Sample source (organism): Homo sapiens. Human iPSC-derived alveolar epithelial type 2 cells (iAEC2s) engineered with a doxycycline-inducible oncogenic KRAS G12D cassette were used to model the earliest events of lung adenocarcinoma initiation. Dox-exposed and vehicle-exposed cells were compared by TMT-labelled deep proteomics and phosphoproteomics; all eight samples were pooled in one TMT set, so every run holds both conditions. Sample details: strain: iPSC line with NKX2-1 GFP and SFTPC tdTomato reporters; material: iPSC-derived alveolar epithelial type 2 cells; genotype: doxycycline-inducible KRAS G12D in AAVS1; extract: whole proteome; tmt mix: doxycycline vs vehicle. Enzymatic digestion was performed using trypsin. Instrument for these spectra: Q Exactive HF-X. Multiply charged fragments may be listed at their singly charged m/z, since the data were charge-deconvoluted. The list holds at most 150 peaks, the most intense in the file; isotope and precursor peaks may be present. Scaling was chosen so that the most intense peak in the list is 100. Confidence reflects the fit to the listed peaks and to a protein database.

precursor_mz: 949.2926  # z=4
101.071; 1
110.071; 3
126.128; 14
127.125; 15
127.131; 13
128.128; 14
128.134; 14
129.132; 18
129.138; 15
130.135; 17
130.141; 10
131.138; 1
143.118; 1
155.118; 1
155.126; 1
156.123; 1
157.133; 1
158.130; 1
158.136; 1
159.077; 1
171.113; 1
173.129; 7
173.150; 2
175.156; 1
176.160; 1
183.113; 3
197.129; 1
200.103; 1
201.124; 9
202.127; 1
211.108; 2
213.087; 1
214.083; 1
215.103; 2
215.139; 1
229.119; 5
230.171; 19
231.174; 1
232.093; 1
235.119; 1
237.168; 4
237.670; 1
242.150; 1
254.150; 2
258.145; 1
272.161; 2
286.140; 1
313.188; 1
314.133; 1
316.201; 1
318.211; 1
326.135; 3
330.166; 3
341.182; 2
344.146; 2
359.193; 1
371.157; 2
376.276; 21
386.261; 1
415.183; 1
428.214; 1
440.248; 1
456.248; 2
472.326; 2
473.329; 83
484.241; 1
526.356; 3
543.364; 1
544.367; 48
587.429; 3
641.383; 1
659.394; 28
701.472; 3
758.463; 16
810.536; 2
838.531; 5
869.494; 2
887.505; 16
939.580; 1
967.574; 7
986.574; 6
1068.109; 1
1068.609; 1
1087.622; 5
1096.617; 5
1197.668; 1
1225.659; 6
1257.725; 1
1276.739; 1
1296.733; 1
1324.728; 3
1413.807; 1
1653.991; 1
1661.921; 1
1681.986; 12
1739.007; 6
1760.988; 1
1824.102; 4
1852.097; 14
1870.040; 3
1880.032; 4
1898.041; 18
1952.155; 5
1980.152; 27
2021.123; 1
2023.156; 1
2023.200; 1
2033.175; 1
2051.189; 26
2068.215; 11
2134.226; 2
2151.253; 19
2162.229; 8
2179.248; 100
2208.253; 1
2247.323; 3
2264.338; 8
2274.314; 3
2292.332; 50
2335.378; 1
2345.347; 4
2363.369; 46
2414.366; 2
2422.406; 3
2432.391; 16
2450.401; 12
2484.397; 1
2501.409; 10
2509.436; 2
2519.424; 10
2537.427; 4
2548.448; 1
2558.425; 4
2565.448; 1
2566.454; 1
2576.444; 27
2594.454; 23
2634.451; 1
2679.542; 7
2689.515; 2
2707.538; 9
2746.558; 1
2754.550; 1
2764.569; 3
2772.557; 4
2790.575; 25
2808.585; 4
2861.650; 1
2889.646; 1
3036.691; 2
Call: (tmt)-K(tmt)NHEEEVK(tmt)GLQAQIASSGLTVEVDAPK(tmt), 99%
Calculated mass: 3793.1397 Da
Mass error: +0.4 ppm
Explained intensity: 90%
Backbone bonds with an ion: 26 of 26
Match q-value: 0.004
From protein: Keratin, type I cytoskeletal 18 (KRT18, P05783)
Position in protein: 215-241
Observed mass: 3793.141 Da
Fragment annotation: 2179.248: b13, 473.329: y2, 2292.332: b14, 544.367: y3, 2363.369: b15, 659.394: y4, 1980.152: b11, 2576.444: b18-H2O, 2051.189: b12, 2790.575: b20-H2O, 2594.454: b18, 376.276: y1, 2151.253: a13, 230.171: whole tag, 129.132: tag reporter, 130.135: tag reporter, 887.505: y6, 2432.391: b16-H2O, 758.463: y5, 129.138: tag reporter, 127.125: tag reporter, 128.128: tag reporter, 1852.097: b10, 126.128: tag reporter, 128.134: tag reporter, 127.131: tag reporter, 2450.401: b16, 1681.986: b8, 130.141: tag reporter, 2519.424: b17-H2O, 2707.538: b19, 201.124: internal-TV, 2264.338: a14, 2162.229: b13-NH3, 967.574: b4, 2679.542: a19, 173.129: internal-TV-CO, 1739.007: b9, 1225.659: b6, 986.574: y7, 1096.617: b5, 229.119: internal-EV, 1952.155: a11, 1087.622: y8, 838.531: b3, 237.168: y2²⁺, 2345.347: b15-H2O, 1824.102: a10, 2537.427: b17, 2808.585: b20, 330.166: internal-TVE, 326.135: internal-EVD-H2O, 1324.728: b7, 587.429: b1, 2422.406: a16, 2274.314: b14-H2O, 183.113: internal-TV-H2O, 701.472: b2, 110.071: Imm-H, 526.356: y3-H2O, 254.150: internal-IAS-H2O, 2509.436: a17, 810.536: a3, 869.494: y6-H2O, 2689.515: b19-H2O, 272.161: internal-IAS, 3036.691: b22, 344.146: internal-EVD, 211.108: internal-EV-H2O, 215.103: internal-VD, 2023.200: a12, 214.083: internal-SSG-H2O, 258.145: internal-SGL, 101.071: Imm-Q, 231.174: whole tag iso1, 2335.378: a15, 939.580: a4, 2566.454: a18, 143.118: internal-GL-CO, 313.188: internal-LQA, 200.103: internal-QA, 197.129: internal-LT-H2O, 359.193: internal-IASS, 215.139: internal-LT, 286.140: internal-VDA, 237.670: y2²⁺ iso1, 159.077: internal-AS, 1653.991: a8, 2889.646: b21-H2O, 242.150: internal-LQ, 1197.668: a6, 415.183: internal-EVDA, 171.113: internal-GL, 641.383: y4-H2O, 232.093: internal-SSG, 2033.175: b12-H2O, 131.138: tag reporter, 202.127: internal-TV iso1, 1257.725: y10, 1296.733: a7, 1276.739: y21-NH3²⁺